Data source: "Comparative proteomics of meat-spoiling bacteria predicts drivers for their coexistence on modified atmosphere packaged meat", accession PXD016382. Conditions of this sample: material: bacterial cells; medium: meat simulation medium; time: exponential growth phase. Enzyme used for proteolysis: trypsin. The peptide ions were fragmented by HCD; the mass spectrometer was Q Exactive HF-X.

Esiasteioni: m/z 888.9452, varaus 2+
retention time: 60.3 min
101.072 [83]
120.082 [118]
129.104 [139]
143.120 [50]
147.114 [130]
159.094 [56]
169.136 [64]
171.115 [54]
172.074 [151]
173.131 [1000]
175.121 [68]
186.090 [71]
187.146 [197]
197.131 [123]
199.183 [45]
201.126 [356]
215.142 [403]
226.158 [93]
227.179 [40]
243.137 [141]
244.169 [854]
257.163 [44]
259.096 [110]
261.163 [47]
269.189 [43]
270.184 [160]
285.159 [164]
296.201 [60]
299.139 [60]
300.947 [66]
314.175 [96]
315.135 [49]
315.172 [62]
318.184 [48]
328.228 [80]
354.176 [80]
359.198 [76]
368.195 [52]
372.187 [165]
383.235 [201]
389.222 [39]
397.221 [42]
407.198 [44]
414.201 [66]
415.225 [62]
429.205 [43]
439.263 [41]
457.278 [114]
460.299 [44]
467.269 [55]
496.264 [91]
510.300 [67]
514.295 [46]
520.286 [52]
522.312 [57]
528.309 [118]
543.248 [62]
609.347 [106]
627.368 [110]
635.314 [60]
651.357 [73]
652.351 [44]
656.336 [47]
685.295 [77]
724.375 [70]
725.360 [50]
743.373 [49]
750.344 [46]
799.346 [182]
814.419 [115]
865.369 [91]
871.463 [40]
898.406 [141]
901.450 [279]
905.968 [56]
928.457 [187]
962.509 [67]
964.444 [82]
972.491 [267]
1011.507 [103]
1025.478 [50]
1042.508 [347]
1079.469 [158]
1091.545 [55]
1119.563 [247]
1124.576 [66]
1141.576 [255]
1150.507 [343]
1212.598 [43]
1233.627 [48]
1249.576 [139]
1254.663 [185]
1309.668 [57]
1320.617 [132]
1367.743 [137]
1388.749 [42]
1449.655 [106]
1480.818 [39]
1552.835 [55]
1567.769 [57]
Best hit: TLIEAVADVDDDLMEK (99%)
Modified residues: none
Intensity explained: 22%
Cleavages seen: 13 of 15
Cleavage: one end was not made by the enzyme
Order taken from the database: T1-L2, M14-E15
Ions assigned: 129.10: y1-18, 147.11: y1, 187.15: a2, 197.13: b2-18, 215.14: b2, 314.18: internal IEA, 328.23: b3, 407.20: y3, 439.26: b4-18, 510.30: b5-18, 520.29: y4, 528.31: b5, 635.31: y5, 750.34: y6, 865.37: y7, 964.44: y8, 1079.47: y9, 1150.51: y10, 1249.58: y11, 1320.62: y12, 1449.66: y13